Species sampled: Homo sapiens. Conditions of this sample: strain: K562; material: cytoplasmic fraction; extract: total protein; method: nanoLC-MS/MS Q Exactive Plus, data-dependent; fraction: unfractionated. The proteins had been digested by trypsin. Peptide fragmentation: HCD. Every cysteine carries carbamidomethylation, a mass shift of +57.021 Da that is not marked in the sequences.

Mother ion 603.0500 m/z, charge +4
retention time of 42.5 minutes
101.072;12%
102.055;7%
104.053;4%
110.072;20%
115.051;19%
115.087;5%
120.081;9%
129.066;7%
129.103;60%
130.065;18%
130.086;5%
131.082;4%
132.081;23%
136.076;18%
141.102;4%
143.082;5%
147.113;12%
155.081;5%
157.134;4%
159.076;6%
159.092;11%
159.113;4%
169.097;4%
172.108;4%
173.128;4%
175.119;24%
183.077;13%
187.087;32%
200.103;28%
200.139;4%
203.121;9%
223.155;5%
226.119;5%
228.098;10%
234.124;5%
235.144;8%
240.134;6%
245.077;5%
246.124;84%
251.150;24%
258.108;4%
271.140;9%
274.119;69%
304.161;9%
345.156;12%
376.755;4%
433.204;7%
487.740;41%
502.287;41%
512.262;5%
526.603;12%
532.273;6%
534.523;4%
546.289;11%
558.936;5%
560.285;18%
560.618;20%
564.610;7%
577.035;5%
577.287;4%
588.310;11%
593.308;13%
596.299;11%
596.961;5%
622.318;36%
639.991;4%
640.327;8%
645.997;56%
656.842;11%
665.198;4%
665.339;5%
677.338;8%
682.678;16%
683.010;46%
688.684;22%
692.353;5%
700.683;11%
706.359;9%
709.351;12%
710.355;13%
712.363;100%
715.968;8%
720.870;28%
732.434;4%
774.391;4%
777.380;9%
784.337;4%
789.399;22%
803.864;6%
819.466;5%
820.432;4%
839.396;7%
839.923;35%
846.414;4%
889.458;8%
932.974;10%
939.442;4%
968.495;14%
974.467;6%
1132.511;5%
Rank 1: SWAQASVTHGAHGDGGRASSLLSR as its M+1 isotope
Confidence: strong
Competing matches: SWAQ[Deamidated]ASVTHGAHGDGGRASSLLSR (very weak)
PTMs: none | Elemental formula: C100H158N36O34 | Monoisotopic mass: 2407.1741 Da | Intensity explained: 55% | Bond coverage: 14 of 23 | Protein match: Protein PRRC2A (PRRC2A, P48634) | Location: 141-164 | Taxon: Homo sapiens | Precursor neutral mass: 2408.171 Da (M+1 peak)
Matched peaks, assuming the first: 101.072 imm. Q; 110.072 imm. H; 115.051 int(GG); 129.066 int(GA); 131.082 int(AS-CO); 159.076 int(AS); 159.092 imm. W; 172.108 int(AQ-CO); 175.119 y1; 200.103 int(AQ); 246.124 a2; 271.140 int(AQA); 274.119 b2; 345.156 b3; 502.287 y10(2+); 526.603 y16(3+); 534.523 y22(4+); 560.285 y17(3+); 560.618 y17(3+) 13C; 588.310 y12(2+); 593.308 y18(3+); 622.318 y19(3+); 645.997 y20(3+); 656.842 y13(2+); 688.684 y21(3+); 692.353 y14(2+); 712.363 y22(3+); 720.870 y15(2+); 774.391 y23(3+); 789.399 y16(2+); 839.923 y17(2+); 889.458 y18(2+); 932.974 y19(2+); 968.495 y20(2+)